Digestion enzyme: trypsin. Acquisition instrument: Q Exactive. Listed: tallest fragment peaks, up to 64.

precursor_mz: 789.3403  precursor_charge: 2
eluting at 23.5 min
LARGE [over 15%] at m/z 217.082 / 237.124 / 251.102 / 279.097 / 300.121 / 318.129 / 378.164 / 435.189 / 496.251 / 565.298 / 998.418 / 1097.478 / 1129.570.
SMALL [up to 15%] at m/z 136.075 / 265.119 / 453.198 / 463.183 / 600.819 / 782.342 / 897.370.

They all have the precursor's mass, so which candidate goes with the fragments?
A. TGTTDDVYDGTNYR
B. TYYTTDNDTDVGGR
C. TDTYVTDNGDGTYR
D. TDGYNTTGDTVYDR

It's C: TDTYVTDNGDGTYR.

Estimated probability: 99%
Fragment assignments:
496.25 → y4
782.34 → y7 +NGD
897.37 → y8 +D
998.42 → y9 +T
1097.48 → y10 +V
217.08 → b2 +TD
318.13 → b3 +T
300.12 → b3-H2O
463.18 → b4-H2O
237.12 → TY-CO internal
265.12 → TY internal
136.08 → imm. Y